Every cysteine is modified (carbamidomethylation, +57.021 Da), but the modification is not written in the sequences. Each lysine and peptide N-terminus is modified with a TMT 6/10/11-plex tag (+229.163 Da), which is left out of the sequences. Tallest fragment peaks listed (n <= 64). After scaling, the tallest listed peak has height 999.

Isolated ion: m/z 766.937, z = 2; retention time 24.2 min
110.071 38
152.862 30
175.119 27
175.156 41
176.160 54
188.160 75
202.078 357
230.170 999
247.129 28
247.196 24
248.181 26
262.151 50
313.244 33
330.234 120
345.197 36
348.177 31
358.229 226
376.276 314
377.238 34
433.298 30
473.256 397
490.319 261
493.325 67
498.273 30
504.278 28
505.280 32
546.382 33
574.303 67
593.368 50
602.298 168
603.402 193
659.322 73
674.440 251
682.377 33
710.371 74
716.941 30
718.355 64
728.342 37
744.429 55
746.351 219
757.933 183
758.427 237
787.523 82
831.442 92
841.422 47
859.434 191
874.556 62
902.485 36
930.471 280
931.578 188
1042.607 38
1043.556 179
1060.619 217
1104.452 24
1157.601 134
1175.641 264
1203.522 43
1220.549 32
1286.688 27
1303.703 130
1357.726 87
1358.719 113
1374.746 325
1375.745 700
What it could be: {"QDEGSIALNK": "99%"}
PTMs: only the fixed ones
Chemical formula: C60[13C]8H115N15[15N]2O22
Matched intensity: 66%
Bonds covered: 9 of 9
Stretches of unproven order: none
Matched peaks: 376.276: y1; 490.319: y2; 603.402: y3; 674.440: y4; 787.523: y5; 874.556: y6; 931.578: y7; 1060.619: y8; 1175.641: y9; 358.229: b1; 473.256: b2; 602.298: b3; 659.322: b4; 746.351: b5; 859.434: b6; 930.471: b7; 1043.556: b8; 1157.601: b9; 1042.607: y8-H2O; 728.342: b5-H2O; 841.422: b6-H2O; 330.234: a1; 574.303: a3; 718.355: a5; 831.442: a6; 757.933: prec-H2O²⁺; 758.427: prec-NH3²⁺; 230.170: intact tag

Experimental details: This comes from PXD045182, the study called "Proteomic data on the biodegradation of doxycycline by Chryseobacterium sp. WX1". The material is from Chryseobacterium sp. P567. Protease for the digest: trypsin. The fragmentation method was HCD, and the measurements were made on Orbitrap Exploris 480.